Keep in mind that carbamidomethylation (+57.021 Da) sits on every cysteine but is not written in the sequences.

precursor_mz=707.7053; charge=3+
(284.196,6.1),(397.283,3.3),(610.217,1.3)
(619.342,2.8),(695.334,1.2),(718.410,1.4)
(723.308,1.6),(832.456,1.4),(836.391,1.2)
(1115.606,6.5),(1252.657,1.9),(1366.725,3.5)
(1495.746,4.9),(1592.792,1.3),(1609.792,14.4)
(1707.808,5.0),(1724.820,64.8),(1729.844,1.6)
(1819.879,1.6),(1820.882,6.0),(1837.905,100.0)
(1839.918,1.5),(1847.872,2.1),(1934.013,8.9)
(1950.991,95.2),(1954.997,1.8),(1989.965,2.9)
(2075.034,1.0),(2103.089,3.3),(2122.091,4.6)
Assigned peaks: 619.34 = y6 | 718.41 = y7 | 832.46 = y8 | 1115.61 = y11 | 1252.66 = y12 | 1495.75 = y14 | 1609.79 = y15 | 1724.82 = y16 | 1837.91 = y17 | 1950.99 = y18 | 284.20 = b3 | 397.28 = b4 | 1707.81 = y16-NH3 | 1819.88 = y17-H2O | 1820.88 = y17-NH3
Proposed peptide: GIILDNENHPVSNVNITSGK 99%
Modifications: none | Formula: C90H149N27O32 | Share of listed intensity explained: 89% | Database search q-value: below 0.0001 | Precursor neutral mass: 2120.094 Da

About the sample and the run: Organism(s): Flavobacterium johnsoniae. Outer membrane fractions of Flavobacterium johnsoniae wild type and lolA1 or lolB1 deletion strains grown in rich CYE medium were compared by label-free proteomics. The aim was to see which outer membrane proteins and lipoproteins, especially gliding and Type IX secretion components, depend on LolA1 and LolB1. The enzyme used for digestion was trypsin. The measurements were made on timsTOF Pro.